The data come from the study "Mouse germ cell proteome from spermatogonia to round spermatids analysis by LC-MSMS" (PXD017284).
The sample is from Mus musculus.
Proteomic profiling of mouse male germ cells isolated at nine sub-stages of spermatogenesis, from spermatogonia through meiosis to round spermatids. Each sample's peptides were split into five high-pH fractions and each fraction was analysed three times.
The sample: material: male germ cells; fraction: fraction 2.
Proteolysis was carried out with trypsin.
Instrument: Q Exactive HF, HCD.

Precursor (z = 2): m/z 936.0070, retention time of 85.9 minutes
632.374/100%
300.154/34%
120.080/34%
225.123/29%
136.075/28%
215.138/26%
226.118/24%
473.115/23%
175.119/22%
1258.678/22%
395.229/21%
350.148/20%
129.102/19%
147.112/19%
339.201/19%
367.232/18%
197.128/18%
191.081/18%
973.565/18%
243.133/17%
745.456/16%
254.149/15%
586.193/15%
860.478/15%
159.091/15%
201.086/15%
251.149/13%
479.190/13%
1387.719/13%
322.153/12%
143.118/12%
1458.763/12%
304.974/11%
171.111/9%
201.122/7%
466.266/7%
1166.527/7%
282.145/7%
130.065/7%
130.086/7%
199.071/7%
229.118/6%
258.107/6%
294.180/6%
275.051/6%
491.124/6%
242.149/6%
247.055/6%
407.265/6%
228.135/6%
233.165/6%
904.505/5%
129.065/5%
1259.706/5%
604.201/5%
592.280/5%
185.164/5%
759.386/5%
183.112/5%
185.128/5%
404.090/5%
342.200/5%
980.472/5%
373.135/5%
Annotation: y1 +K 147.112, y2 +F 294.180, y3 +L 407.265, y5 +PQ 632.374, y6 +I 745.456, y7 +D 860.478, y8 +I 973.565, y13 1458.763, b2 +EL 243.133, b3 +G 300.154, y1-H2O 129.102, y1-NH3 130.086, b2-H2O 225.123, b3-H2O 282.145, b4-H2O 395.229, b5-H2O 466.266, a2 215.138, int. LG-CO 143.118, int. LG 171.111, int. LA 185.128, int. AE 201.086, int. DI-CO 201.122, int. PQ 226.118, int. DI 229.118, int. QL 242.149, int. AEG 258.107, int. IPQ 339.201, int. DII 342.200, int. AEGD 373.135, imm F 120.080
Candidate peptides:
* ELGLAEGDIIDIPQLFK (99%)
Modified residues: none
Calculated monoisotopic mass: 1870.0088 Da
Precursor error: -5.0 ppm
Matched intensity: 58%
Bond coverage: 10 of 16
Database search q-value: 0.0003
Precursor neutral mass: 1869.999 Da
Order taken from the database: E1-L2, A5-I9, P13-Q14